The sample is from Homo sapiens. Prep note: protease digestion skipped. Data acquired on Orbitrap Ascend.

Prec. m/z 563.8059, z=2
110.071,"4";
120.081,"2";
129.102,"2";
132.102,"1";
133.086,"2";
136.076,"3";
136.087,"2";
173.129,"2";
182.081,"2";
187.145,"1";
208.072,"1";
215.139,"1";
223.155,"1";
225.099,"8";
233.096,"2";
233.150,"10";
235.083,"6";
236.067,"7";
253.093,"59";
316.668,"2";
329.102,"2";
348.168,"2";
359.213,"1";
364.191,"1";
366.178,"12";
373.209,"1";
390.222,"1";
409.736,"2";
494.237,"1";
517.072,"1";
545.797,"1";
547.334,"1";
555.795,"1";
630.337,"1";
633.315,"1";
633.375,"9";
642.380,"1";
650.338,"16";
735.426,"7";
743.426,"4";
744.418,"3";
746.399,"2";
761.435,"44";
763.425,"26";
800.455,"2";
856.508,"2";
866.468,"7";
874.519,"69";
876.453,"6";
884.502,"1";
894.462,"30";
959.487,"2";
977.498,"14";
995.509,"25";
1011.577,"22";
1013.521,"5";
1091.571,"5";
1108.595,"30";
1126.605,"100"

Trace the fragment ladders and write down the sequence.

With a charge of 2+, the precursor at m/z 563.8059 amounts to 1125.597 Da as a neutral molecule.

y series | from C-terminus | start H2O + H+ (19.018):
y1 132.102: +113.084 = L/I
y2 233.150: +101.048 = T
y3 364.191: +131.041 = M
y5 633.375: +269.184 = a gap, perhaps L/I + R
y6 761.435: +128.060 = Q
y7 874.519: +113.084 = L/I
y8 1011.577: +137.058 = H
Difference between MH+ and the last y ion: 115.03 = D

The b-ion series, read from the N-terminus, with a start of 1.007 (one proton):
b2 253.093: +252.086 = a gap, perhaps D + H
b3 366.178: +113.085 = L/I
b4 494.237: +128.059 = Q
b5 650.338: +156.101 = R
b6 763.425: +113.087 = L/I
b7 894.462: +131.037 = M
b8 995.509: +101.047 = T
Taking water and the last b ion from MH+ leaves 113.08 = L/I

The matching peptide is DHIQRIMTL; 1125.596 Da is its calculated mass. These steps cannot tell L from I.

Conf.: almost certain
Ions assigned:
prec 1126.61
y7 874.52
b2 253.09
y6 761.44
b7 894.46
b6 763.43
b8 995.51
y8 1011.58
b5 650.34
b8-H2O 977.50
b3 366.18
y2 233.15
y5 633.38
a2 225.10
a6 735.43
a7 866.47
b7-H2O 876.45
b2-H2O 235.08
y6-H2O 743.43
imm H 110.07
y7-H2O 856.51
b3-H2O 348.17
b6-NH3 746.40
MT internal 233.10
b5-H2O 2+ 316.67
b4 494.24
y2-H2O 215.14
b6-H2O 2+ 373.21
y1 132.10
b5-NH3 633.32
y3 364.19